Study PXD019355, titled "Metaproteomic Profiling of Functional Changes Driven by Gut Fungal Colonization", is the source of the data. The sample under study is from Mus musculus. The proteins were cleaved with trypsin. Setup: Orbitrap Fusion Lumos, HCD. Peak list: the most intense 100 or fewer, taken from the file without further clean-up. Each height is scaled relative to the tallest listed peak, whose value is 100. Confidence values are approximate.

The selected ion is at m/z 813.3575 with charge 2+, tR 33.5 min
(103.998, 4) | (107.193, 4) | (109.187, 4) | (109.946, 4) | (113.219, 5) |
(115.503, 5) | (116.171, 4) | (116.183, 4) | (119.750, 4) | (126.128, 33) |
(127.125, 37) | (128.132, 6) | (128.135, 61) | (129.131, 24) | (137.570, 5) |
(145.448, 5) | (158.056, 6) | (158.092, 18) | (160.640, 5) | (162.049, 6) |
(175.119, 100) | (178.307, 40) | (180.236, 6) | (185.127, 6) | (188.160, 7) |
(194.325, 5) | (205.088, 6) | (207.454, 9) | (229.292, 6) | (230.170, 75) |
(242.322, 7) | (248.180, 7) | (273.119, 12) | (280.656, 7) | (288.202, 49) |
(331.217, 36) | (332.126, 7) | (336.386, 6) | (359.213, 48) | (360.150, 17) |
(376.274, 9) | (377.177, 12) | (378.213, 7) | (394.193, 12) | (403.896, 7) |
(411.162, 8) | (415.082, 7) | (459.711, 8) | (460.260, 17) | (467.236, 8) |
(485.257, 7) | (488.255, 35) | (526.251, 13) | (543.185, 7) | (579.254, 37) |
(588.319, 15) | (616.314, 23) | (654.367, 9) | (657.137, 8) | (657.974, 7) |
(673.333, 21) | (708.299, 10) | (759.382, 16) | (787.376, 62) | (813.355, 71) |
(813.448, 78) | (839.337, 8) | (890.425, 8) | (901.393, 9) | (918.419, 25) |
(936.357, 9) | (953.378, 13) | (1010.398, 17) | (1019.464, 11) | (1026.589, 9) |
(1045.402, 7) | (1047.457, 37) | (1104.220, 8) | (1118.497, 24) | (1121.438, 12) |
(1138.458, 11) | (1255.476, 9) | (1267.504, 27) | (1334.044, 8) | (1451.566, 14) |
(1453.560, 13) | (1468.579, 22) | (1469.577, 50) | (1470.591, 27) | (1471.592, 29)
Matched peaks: reporter = 126.128 | reporter = 127.125 | reporter = 128.132 | reporter = 128.135 | reporter = 129.131 | y1-NH3 = 158.092 | y1 = 175.119 | whole tag = 230.170 | y2-NH3 = 273.119 | a1 = 331.217 | MEA internal = 332.126 | b1 = 359.213 | y3-NH3 = 360.150 | y3 = 377.177 | a2 = 460.260 | b2 = 488.255 | y5 = 579.254 | a3 = 588.319 | b3 = 616.314 | b4 = 673.333 | y6 = 708.299 | a5 = 759.382 | b5 = 787.376 | prec(2+) = 813.355 | y7 = 839.337 | a6 = 890.425 | b6-NH3 = 901.393 | b6 = 918.419 | y8-NH3 = 936.357 | y8 = 953.378 | y9 = 1010.398 | a7 = 1019.464 | b7 = 1047.457 | b8 = 1118.497 | y10-NH3 = 1121.438 | y10 = 1138.458 | y11 = 1267.504
Assignment: (tmt)-EEQGNMEAMSDR
Confidence in the match: 99%
Runners-up: none found
Molecular formula: C60[13C]4H105N18[15N]O26S2; Precursor mass error: -1.2 ppm; Intensity explained: 62%; Bonds covered: 10 of 11; From protein: Myosin-11 (Myh11, O08638); Position in protein: 1747-1758; Measured neutral mass: 1624.700 Da